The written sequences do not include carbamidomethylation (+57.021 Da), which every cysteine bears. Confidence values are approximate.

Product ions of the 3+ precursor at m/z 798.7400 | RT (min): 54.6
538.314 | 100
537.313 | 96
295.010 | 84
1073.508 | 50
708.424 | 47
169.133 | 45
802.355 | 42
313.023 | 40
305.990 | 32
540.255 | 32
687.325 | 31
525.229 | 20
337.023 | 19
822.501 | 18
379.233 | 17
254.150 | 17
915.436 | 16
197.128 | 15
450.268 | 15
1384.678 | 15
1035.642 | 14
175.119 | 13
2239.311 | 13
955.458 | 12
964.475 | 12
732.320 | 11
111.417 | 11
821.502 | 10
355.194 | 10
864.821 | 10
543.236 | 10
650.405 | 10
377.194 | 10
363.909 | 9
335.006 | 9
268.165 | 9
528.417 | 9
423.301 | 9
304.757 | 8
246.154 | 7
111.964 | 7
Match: ASLPVPGTGETPTLGTLDFYMAR 90%
Precursor mass error: +1.9 ppm | Matched intensity: 29% | Backbone bonds with an ion: 9 of 22 | From protein: SWI/SNF-related matrix-associated actin-dependent regulator of chromatin subfamily E member 1-related (HMG20B, Q9P0W2) | Location: 264-286 | Protein's organism: Homo sapiens | Residues the ladder does not order: A1-T11, P12-L14, G15-T16
Explained peaks:
1073.508  y9
802.355  y6
540.255  y4
687.325  y5
254.150  b3-H2O
915.436  y7
450.268  b5-H2O
1384.678  y12
175.119  y1
955.458  y18-NH3^2
355.194  int. VPGT
543.236  int. PGTGET
377.194  y3
246.154  y2

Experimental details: The material is from Homo sapiens. The peptide ions were fragmented by HCD.